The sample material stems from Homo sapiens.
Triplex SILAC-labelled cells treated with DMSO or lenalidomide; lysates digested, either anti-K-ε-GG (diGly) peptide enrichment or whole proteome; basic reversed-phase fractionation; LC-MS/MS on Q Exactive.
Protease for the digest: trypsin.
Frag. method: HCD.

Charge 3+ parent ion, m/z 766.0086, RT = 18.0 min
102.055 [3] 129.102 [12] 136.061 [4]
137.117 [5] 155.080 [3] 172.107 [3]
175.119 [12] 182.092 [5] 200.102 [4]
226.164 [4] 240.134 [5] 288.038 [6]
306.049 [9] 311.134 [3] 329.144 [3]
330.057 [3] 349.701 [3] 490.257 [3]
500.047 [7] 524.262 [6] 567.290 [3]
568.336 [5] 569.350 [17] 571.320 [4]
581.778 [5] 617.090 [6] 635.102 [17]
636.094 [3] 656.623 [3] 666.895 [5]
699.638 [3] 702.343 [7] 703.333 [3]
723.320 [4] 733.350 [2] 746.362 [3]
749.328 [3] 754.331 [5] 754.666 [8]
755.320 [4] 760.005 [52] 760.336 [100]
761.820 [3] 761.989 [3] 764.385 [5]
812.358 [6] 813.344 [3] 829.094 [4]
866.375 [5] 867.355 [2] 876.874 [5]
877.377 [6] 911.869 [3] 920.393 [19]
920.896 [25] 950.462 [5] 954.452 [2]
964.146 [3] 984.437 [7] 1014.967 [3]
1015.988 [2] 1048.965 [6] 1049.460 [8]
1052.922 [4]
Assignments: 760.336 precursor-NH3 3+, 760.005 precursor-H2O 3+, 920.896 y16 2+ M+1, 920.393 y16 2+, 175.119 y1, 1049.460 y18 2+ M+1, 984.437 y17 2+, 877.377 y15 2+ M+1, 812.358 y14 2+, 524.262 y9 2+, 1048.965 y18 2+, 182.092 b2-H2O, 581.778 y10 2+, 876.874 y15 2+, 723.320 y19 3+, 200.102 b2, 1052.922 b19-NH3 2+, 911.869 y16-NH3 2+, 172.107 a2, 761.820 y13 2+, 329.144 b3, 311.134 b3-H2O, 699.638 y18 3+, 490.257 y4, 102.055 imm E
Interpretation: QAEKSETAC(cam)EDRSNAESLDR
Conf.: 99%
Other candidates: nothing close
Mods: carbamidomethylation on C9; Molecular formula: C88H146N30O40S; Protein's organism: Homo sapiens; Measured neutral mass: 2295.004 Da; Order not fixed by the main ion series: A8-E10, R12-E16, S17-D19